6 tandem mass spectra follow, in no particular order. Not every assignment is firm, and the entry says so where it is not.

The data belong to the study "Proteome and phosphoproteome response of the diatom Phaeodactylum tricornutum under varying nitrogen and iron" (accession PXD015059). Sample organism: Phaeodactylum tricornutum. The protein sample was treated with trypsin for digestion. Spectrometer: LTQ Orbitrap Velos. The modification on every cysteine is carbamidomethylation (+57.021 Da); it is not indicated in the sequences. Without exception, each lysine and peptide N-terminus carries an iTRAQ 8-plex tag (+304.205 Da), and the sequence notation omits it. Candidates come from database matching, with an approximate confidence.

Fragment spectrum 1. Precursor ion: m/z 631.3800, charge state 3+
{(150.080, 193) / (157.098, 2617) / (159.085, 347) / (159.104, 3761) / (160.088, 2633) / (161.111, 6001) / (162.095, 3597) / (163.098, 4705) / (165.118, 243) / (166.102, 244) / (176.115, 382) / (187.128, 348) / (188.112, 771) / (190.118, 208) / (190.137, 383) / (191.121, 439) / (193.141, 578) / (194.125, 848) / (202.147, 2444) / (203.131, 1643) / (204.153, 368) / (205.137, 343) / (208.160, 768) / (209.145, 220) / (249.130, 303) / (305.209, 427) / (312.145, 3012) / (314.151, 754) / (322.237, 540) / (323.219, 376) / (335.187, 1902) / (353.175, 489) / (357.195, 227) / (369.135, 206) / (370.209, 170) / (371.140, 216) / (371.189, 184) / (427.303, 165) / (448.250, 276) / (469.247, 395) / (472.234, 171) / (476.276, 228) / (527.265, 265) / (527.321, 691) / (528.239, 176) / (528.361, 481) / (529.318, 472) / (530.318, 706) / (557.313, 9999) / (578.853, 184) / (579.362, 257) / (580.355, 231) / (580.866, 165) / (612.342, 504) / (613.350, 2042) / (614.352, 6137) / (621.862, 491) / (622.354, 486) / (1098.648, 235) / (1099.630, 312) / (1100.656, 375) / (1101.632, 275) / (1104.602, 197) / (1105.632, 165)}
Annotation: nothing assigned
Proposed peptide: not identified

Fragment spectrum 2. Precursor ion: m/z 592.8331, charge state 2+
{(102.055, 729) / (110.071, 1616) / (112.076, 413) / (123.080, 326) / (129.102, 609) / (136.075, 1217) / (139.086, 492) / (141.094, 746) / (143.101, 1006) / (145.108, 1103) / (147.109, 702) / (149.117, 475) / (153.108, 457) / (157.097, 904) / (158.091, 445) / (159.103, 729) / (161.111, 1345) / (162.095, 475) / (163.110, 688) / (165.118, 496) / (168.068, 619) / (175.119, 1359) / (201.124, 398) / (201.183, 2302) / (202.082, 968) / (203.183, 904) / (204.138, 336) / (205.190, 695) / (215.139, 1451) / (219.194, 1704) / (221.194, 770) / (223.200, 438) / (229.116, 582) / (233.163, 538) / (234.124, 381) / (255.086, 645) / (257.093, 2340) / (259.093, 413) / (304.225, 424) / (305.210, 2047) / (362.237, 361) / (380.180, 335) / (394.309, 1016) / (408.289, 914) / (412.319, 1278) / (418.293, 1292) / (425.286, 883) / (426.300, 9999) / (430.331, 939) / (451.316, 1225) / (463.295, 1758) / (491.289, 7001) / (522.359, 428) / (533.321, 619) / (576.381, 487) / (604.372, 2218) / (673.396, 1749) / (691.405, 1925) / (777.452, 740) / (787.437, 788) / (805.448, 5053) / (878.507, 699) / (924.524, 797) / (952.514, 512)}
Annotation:
m/z 491.289: b(1) +W
m/z 604.372: b(2) +I
m/z 691.405: b(3) +S
m/z 805.448: b(4) +N
m/z 952.514: b(5) +F
m/z 102.055: y(1)-H2O
m/z 215.139: y(2)-H2O
m/z 673.396: b(3)-H2O
m/z 787.437: b(4)-H2O
m/z 463.295: a(1)
m/z 576.381: a(2)
m/z 777.452: a(4)
m/z 924.524: a(5)
m/z 305.210: cleaved tag
Proposed peptide: WISNFLT
Estimated probability: 0.35

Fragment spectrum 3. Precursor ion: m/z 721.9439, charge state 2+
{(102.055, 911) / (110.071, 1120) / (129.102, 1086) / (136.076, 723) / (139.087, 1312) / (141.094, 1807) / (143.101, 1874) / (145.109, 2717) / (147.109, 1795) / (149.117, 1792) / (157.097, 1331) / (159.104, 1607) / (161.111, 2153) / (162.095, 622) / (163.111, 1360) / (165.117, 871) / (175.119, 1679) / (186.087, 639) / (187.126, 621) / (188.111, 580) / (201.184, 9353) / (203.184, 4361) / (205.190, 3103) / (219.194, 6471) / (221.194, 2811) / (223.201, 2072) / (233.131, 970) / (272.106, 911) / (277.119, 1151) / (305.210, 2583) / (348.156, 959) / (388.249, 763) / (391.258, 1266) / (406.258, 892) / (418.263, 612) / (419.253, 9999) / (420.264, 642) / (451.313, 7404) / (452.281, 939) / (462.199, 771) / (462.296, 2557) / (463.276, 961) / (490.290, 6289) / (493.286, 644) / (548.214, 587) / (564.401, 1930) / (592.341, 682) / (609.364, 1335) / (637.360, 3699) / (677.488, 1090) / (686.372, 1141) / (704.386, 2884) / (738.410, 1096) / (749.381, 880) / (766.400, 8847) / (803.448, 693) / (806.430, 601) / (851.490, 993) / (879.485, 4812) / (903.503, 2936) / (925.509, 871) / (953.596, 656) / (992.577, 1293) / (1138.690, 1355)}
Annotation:
m/z 451.313: y(1) +K
m/z 564.401: y(2) +I
m/z 677.488: y(3) +L
m/z 953.596: y(5) +FE
m/z 419.253: b(1) +N
m/z 490.290: b(2) +A
m/z 637.360: b(3) +F
m/z 766.400: b(4) +E
m/z 879.485: b(5) +L
m/z 992.577: b(6) +I
m/z 749.381: b(4)-NH3
m/z 391.258: a(1)
m/z 462.296: a(2)
m/z 609.364: a(3)
m/z 738.410: a(4)
m/z 851.490: a(5)
m/z 348.156: int AFE
m/z 102.055: imm. E
m/z 305.210: cleaved tag
Proposed peptide: NAFELIK
Estimated probability: 0.80

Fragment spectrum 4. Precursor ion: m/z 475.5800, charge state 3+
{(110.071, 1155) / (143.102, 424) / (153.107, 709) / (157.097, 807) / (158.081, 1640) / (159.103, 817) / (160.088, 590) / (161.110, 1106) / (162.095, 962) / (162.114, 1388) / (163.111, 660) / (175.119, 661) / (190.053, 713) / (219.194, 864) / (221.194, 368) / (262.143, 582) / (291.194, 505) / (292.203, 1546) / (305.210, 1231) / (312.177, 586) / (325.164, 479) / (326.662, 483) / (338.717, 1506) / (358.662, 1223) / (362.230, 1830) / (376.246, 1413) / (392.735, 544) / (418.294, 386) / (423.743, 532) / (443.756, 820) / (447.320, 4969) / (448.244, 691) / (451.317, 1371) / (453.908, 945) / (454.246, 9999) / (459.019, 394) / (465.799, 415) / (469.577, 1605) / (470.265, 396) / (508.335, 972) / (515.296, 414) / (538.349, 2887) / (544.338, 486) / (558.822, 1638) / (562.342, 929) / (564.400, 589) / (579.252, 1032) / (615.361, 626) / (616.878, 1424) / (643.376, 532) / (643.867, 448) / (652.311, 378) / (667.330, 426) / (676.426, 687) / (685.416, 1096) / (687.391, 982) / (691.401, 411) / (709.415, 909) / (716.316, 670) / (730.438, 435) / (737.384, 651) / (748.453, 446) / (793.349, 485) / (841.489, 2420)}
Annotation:
m/z 175.119: y(1) +R
m/z 579.252: y(4) +EM[Oxidation]Q
m/z 716.316: y(5) +H
m/z 358.662: y(5) 2+
m/z 362.230: b(1) +G
m/z 562.342: b(3) +LS
m/z 709.415: b(4) +F
m/z 423.743: b(5) 2+ +H
m/z 652.311: y(5)-CH4SO
m/z 326.662: y(5)-CH4SO 2+
m/z 544.338: b(3)-H2O
m/z 691.401: b(4)-H2O
m/z 447.320: a(2)
m/z 454.246: precursor-CH4SO 3+
m/z 469.577: precursor-H2O 3+
m/z 110.071: imm. H
m/z 305.210: cleaved tag
Proposed peptide: GLSFHEM[Oxidation]QR
Estimated probability: 0.45

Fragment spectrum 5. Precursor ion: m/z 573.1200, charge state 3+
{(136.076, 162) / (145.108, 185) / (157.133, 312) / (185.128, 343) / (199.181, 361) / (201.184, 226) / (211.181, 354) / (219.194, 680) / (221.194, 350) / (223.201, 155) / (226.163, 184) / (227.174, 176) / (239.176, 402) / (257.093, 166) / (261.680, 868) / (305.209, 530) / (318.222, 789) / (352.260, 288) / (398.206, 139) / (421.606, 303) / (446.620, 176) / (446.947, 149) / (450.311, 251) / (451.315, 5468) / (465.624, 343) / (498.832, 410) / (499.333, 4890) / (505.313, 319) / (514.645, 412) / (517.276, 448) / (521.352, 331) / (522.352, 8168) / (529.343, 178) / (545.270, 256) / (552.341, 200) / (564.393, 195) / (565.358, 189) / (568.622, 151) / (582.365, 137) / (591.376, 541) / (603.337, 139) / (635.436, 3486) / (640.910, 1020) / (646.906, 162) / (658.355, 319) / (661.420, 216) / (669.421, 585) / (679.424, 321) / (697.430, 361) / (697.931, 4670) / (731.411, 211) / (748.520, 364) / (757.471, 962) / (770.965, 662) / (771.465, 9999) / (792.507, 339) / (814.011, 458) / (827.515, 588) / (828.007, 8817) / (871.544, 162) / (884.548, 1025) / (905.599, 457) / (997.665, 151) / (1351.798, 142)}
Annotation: nothing assigned
Proposed peptide: unidentified

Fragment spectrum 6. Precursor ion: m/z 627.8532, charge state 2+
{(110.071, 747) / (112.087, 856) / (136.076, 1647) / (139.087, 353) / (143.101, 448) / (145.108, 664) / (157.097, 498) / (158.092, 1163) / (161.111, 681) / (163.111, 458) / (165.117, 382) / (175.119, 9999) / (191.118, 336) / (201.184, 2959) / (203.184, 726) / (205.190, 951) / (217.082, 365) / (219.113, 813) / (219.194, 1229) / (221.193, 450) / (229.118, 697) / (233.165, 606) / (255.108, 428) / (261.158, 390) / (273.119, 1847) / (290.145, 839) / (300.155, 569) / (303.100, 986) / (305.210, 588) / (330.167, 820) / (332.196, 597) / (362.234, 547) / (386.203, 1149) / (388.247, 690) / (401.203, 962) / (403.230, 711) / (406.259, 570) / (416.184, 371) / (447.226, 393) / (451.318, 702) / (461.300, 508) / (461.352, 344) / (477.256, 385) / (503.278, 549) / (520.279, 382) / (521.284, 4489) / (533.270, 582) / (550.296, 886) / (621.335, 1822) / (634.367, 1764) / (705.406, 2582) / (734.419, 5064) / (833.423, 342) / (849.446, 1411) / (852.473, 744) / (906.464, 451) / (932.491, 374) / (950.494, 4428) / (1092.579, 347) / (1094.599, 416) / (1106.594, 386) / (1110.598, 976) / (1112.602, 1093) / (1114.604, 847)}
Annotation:
m/z 175.119: y(1) +R
m/z 290.145: y(2) +D
m/z 403.230: y(3) +L
m/z 550.296: y(4) +F
m/z 849.446: y(7) +PTT
m/z 406.259: b(1) +T
m/z 705.406: b(4) +PTT
m/z 852.473: b(5) +F
m/z 158.092: y(1)-NH3
m/z 273.119: y(2)-NH3
m/z 386.203: y(3)-NH3
m/z 533.270: y(4)-NH3
m/z 300.155: int PTT
m/z 447.226: int PTTF
m/z 112.087: imm. R-NH3
m/z 305.210: cleaved tag
Proposed peptide: TPTTFLDR
Estimated probability: 0.80